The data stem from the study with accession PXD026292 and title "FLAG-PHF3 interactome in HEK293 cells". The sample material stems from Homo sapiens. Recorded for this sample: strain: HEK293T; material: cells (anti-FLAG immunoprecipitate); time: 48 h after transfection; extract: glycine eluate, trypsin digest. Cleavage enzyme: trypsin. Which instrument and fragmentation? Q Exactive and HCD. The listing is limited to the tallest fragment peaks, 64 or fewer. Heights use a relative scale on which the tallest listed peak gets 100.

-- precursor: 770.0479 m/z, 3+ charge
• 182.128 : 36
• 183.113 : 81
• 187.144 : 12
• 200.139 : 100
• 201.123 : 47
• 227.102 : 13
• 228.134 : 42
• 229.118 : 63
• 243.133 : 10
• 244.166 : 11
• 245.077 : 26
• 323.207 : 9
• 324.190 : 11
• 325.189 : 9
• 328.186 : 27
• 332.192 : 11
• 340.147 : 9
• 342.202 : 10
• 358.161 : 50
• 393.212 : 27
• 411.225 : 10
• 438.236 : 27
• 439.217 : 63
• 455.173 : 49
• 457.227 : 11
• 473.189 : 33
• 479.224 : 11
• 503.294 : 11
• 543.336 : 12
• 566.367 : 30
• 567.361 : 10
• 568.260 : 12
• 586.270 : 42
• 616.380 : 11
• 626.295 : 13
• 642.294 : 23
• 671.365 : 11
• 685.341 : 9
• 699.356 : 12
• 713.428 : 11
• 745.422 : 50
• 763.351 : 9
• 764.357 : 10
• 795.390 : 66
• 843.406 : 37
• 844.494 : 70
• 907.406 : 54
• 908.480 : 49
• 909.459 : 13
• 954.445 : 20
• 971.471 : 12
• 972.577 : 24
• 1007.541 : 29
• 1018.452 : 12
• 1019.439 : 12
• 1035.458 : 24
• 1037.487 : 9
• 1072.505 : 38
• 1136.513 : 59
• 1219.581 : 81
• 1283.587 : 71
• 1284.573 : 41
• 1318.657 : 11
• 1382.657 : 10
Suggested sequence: QVLDLEDLVFTQGSHFM[Oxidation]ANK
Assignment confidence: 99%
Mods: oxidation on M17
Elemental formula: C102H158N26O33S
Calculated monoisotopic mass: 2307.1205 Da
Intensity explained: 61%
Cleavages seen: 10 of 19
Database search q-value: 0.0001
Taxon: Homo sapiens
Measured neutral mass: 2307.122 Da
Order not fixed by the main ion series: Q1-V2, L3-L8, G13-S14, A18-K20
Ions assigned:
200.139: a2
1219.581: y11-CH4SO
1283.587: y11
795.390: b7-H2O
229.118: internal LD
439.217: b4-NH3
1136.513: y10
907.406: y8
358.161: internal DLE
201.123: internal LD-CO
228.134: b2
1072.505: b19-H2O++
843.406: y8-CH4SO
473.189: internal DLED
1007.541: b9-H2O
438.236: b4-H2O
328.186: internal VLD
245.077: internal ED
1035.458: y9
642.294: y11++
626.295: y5
909.459: b8-NH3
699.356: y6-CH4SO
971.471: y9-CH4SO
457.227: internal EDLV
332.192: y3
479.224: y4
1318.657: y12-CH4SO
324.190: b3-NH3
1382.657: y12
342.202: internal LDL
243.133: internal LE
763.351: y6
323.207: b3-H2O
340.147: internal DLE-H2O